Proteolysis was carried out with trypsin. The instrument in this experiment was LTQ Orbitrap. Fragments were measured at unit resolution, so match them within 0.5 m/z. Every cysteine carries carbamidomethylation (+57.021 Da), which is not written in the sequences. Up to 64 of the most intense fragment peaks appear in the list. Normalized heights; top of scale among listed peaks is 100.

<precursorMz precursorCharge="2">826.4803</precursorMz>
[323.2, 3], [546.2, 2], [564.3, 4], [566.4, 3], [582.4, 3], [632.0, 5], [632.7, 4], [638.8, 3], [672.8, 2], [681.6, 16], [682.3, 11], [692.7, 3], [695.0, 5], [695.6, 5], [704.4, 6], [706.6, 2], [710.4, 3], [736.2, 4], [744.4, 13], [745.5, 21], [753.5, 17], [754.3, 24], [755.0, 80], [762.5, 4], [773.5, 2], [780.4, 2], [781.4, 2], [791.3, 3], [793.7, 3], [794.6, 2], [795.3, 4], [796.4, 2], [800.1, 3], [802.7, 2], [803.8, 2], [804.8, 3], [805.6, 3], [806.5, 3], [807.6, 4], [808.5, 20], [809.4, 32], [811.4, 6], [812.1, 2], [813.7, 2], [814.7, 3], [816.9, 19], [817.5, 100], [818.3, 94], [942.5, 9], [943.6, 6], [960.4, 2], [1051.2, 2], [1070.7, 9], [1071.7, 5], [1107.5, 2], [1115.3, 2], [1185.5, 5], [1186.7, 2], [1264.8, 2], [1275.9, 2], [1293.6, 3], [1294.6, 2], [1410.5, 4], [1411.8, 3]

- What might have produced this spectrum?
  GSPPKDKHLFSVLVK [confident, 99%]

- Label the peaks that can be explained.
  942.5,y8
1070.7,y9
1185.5,y10
754.3,y13(2+)
582.4,b6
710.4,b7
960.4,b9
1107.5,b10
1293.6,b12
753.5,b14(2+)
745.5,y13-18(2+)
564.3,b6-18
744.4,b14-18(2+)
682.3,a7
817.5,precursor-18(2+)
818.3,precursor-17(2+)
943.6,y8 isotope
1071.7,y9 isotope
1186.7,y10 isotope
1294.6,b12 isotope

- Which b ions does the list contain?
  b6, b7, b9, b10, b12 and b14.

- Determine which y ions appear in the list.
  y8, y9, y10 and y13.

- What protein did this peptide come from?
  Chitinase-like protein 3 (Chil3, O35744), residues 146 to 160.